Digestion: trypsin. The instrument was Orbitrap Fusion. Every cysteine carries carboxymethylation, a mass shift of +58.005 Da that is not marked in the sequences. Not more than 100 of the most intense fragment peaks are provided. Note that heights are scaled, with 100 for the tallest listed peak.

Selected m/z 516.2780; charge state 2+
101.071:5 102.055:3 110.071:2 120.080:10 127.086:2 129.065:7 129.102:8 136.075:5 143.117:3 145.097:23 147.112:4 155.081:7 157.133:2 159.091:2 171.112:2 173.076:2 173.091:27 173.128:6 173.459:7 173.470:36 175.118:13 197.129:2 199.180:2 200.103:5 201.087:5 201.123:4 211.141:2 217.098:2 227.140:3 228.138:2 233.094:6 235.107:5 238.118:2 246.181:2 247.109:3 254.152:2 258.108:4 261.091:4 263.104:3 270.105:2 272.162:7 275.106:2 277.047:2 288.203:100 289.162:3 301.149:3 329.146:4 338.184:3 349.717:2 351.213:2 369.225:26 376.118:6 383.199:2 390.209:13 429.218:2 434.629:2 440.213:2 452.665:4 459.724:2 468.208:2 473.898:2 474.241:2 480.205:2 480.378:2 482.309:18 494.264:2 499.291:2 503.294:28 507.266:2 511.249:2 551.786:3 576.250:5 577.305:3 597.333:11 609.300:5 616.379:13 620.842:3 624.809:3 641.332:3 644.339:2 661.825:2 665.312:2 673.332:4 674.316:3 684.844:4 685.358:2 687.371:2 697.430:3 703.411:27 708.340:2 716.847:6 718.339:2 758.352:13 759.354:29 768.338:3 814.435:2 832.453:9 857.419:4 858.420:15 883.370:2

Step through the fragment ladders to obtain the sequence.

At charge 2+, a precursor m/z of 516.2780 gives a neutral mass of 1030.541 Da.

We read the y series from the C-terminus, starting from water plus a proton (19.018):
y1 175.118: +156.100 = R
y2 289.162: +114.044 = N
y3 390.209: +101.047 = T
y4 503.294: +113.085 = L/I
y5 616.379: +113.085 = L/I
y6 703.411: +87.032 = S
y7 832.453: +129.042 = E
The gap from the last y ion to the whole peptide (MH+) is 199.10, which corresponds to a gap, perhaps A + Q

b series, N-terminal end first, starting from the mass of a proton (1.007):
b 129.065: +128.058 = a gap, perhaps Q, or A + G
b 200.103: +71.038 = A
b 329.146: +129.043 = E

Combined: [128.058]AESLLTNR. These steps give only the mass of each gap. Read L as L or I.

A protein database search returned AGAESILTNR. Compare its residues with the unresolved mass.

The gap of 128.058 is AG, calculated 128.059.
Its calculated mass is 1030.541 Da, and the precursor gives 1030.541.

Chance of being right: 0.99
Ion assignments:
* 175.118 = y1
* 289.162 = y2
* 390.209 = y3
* 503.294 = y4
* 616.379 = y5
* 703.411 = y6
* 832.453 = y7
* 129.065 = b2
* 200.103 = b3
* 329.146 = b4
* 814.435 = y7-H2O
* 511.249 = b6-H2O
* 101.071 = a2
* 301.149 = a4
* 102.055 = imm(E)
Likely co-fragmented peptide: TAVCDIPPR, 2+, precursor 515.26. Ions: b2 173.091, b3 272.162, y3 369.225, y4 482.309, y5 597.333, y6 758.352, y7 857.419